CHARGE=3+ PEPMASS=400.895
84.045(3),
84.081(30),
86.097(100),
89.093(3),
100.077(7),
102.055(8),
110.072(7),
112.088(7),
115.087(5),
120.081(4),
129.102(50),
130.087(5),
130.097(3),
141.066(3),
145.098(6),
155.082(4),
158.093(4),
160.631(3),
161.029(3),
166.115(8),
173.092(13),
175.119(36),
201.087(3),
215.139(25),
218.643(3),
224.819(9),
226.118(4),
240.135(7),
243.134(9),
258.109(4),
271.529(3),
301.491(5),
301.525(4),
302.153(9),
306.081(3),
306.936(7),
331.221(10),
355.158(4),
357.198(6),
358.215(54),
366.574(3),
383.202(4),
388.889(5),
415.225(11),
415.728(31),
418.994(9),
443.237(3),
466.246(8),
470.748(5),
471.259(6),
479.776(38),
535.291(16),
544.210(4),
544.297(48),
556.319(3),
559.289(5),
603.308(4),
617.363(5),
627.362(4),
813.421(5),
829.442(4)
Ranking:
* IEKDAALERR (weak, 50%)
* LEKDAALERR (weak, 50%)
Peak labels, assuming the first: 175.12 y1 | 331.22 y2 | 166.12 y2²⁺ | 358.22 y6²⁺ | 415.73 y7²⁺ | 479.78 y8²⁺ | 544.30 y9²⁺ | 243.13 b2 | 158.09 y1-NH3 | 443.24 y3-NH3 | 556.32 y4-NH3 | 627.36 y5-NH3 | 813.42 y7-NH3 | 471.26 y8-NH3²⁺ | 535.29 y9-H2O²⁺ | 215.14 a2 | 258.11 internal DAA | 84.05 immonium E-H2O | 84.08 immonium K-NH3 | 86.10 immonium L/I | 102.06 immonium E | 112.09 immonium R-NH3

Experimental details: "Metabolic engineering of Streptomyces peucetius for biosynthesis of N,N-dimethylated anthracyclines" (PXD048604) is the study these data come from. Species of origin: Streptomyces peucetius subsp. caesius. Proteins were cut into peptides with trypsin. How were the spectra acquired? On Q Exactive HF, using HCD.